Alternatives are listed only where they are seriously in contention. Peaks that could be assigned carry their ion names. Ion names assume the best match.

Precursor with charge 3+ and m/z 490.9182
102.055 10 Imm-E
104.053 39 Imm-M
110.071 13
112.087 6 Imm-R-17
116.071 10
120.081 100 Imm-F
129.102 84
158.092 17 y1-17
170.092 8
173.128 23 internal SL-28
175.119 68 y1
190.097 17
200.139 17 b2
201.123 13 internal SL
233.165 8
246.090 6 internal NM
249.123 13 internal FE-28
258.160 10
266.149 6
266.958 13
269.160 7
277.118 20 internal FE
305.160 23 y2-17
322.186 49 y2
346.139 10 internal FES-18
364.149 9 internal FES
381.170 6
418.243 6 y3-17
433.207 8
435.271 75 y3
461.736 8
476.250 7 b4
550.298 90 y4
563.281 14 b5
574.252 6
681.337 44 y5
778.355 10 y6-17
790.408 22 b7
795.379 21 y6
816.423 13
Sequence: AKFESLNMDLFR [98%]
Error: -0.6 ppm | Share of listed intensity explained: 77% | Backbone bonds with an ion: 9 of 11 | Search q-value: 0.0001 | From protein: Endoplasmic reticulum chaperone BIP (Bm13661, A0A0H5S5G0) | Protein positions: 339-350 | Observed mass: 1469.733 Da | Stretches of unproven order: A1-K2, F3-E4

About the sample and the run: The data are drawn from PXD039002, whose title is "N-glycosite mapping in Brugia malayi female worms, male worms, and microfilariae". Sample organism: Brugia malayi. Sample conditions: material: whole worms; time: adult male; treatment: PNGase F deglycosylation in 18O water; extract: total tryptic peptides (no enrichment). Protein cleavage by trypsin. Instrument of acquisition: Q Exactive.